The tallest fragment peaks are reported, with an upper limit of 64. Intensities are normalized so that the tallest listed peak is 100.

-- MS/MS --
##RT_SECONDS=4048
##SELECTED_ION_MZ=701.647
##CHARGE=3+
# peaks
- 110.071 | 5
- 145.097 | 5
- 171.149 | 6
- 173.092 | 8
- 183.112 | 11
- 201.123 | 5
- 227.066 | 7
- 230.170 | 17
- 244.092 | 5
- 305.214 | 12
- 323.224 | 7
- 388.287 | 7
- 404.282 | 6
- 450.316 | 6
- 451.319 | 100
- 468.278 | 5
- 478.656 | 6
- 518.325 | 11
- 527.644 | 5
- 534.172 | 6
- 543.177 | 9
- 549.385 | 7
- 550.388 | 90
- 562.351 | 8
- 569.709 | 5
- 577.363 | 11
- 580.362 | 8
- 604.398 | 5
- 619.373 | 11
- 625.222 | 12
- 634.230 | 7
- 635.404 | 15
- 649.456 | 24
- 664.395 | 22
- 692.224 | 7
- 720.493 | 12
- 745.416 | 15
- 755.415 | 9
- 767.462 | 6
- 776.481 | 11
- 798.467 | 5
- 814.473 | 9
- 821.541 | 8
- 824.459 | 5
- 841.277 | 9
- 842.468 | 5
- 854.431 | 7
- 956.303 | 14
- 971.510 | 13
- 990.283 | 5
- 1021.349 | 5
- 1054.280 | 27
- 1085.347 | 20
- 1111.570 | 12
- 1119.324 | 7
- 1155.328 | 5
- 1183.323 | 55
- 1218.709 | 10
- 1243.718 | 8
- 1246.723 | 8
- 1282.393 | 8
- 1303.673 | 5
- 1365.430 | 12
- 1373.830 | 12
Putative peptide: (+42.01)-SDQDHS(+79.97)M(+15.99)DEVTAVVK(+304.21) (confidence 0.75); else (+42.01)-S(+79.97)DQDHSM(+15.99)DEVTAVVK(+304.21) (confidence 0.20)
The doubt is over which residue is modified.
From protein: Transcription factor Sp1 (Sp1, O89090); Location: 2-16; Organism: Mus musculus; Measured neutral mass: 2101.919 Da
Marked peaks, taking the likeliest candidate:
451.319,y1
550.388,y2
649.456,y3
720.493,y4
821.541,y5
625.222,b5
1054.280,b8
527.644,b8²⁺
1183.323,b9
1282.393,b10
692.224,b11²⁺
227.066,b2-H2O
841.277,b7-H3PO4
956.303,b8-H3PO4
990.283,b8-CH4SO
478.656,b8-H3PO4²⁺
1085.347,b9-H3PO4
1119.324,b9-CH4SO
543.177,b9-H3PO4²⁺
1365.430,b11-H2O
1155.328,a9
145.097,internal TA-CO
173.092,internal TA
183.112,internal VT-H2O
201.123,internal VT
244.092,internal DQ
110.071,immonium H
305.214,tag ion

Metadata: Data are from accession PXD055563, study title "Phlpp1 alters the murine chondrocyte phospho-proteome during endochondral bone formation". The sample originates from Mus musculus. Conditions of this sample: material: chondrocytes; extract: phosphopeptide enriched (Fe-NTA); fraction: 03. The proteins were cleaved with trypsin. Instrument for these spectra: Orbitrap Fusion Lumos.